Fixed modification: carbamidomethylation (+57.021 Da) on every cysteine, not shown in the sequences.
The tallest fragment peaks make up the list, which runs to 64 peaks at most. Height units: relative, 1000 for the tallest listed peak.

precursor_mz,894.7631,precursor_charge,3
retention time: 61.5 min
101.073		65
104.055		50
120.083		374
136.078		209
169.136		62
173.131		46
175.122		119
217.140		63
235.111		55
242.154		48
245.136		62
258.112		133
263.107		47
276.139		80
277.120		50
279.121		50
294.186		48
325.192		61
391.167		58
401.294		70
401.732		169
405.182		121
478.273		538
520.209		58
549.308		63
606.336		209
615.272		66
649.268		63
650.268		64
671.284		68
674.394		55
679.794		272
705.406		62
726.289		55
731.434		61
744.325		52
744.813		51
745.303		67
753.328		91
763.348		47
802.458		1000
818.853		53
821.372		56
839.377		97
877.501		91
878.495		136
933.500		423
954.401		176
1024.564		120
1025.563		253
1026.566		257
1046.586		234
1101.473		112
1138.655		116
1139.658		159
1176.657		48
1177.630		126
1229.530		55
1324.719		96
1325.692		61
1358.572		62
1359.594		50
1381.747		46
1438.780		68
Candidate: GGSHADNSIDFQEFMIMPVGAPSFK (confidence 99%)
Modified residues: none
Calculated mass: 2681.2254 Da
Precursor error: +15.7 ppm
Matched intensity: 69%
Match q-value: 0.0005
Neutral mass: 2681.267 Da
Peak annotations:
101.073		65 "imm Q"
104.055		50 "imm M"
120.083		374 "imm F"
136.078		209 "?"
169.136		62 "?"
173.131		46 "?"
175.122		119 "?"
217.140		63 "int. MI-CO"
235.111		55 "int. SF"
242.154		48 "?"
245.136		62 "int. MI"
258.112		133 "int. QE"
263.107		47 "b6++"
276.139		80 "int. FQ"
277.120		50 "int. EF"
279.121		50 "int. FM"
294.186		48 "y2"
325.192		61 "int. PVGA"
391.167		58 "int. DFQ"
401.294		70 "?"
401.732		169 "y8++"
405.182		121 "int. FQE"
478.273		538 "y4"
520.209		58 "int. DFQE"
549.308		63 "y5"
606.336		209 "y6"
615.272		66 "b12++"
649.268		63 "?"
650.268		64 "?"
671.284		68 "b13-NH3++"
674.394		55 "?"
679.794		272 "b13++"
705.406		62 "y7"
726.289		55 "b8"
731.434		61 "?"
744.325		52 "b14-H2O++"
744.813		51 "b14-NH3++"
745.303		67 "?"
753.328		91 "b14++"
763.348		47 "?"
802.458		1000 "y8"
818.853		53 "b15++"
821.372		56 "b9-H2O"
839.377		97 "b9"
877.501		91 "?"
878.495		136 "?"
933.500		423 "y9"
954.401		176 "b10"
1024.564		120 "?"
1025.563		253 "?"
1026.566		257 "?"
1046.586		234 "y10"
1101.473		112 "b11"
1138.655		116 "?"
1139.658		159 "?"
1176.657		48 "?"
1177.630		126 "y11"
1229.530		55 "b12"
1324.719		96 "?"
1325.692		61 "?"
1358.572		62 "b13"
1359.594		50 "?"
1381.747		46 "?"
1438.780		68 "?"

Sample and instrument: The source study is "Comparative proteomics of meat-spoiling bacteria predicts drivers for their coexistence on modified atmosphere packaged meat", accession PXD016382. Recorded for this sample: material: bacterial cells; medium: meat simulation medium; time: exponential growth phase. Proteins were proteolysed with trypsin. These are HCD spectra acquired on Q Exactive HF-X.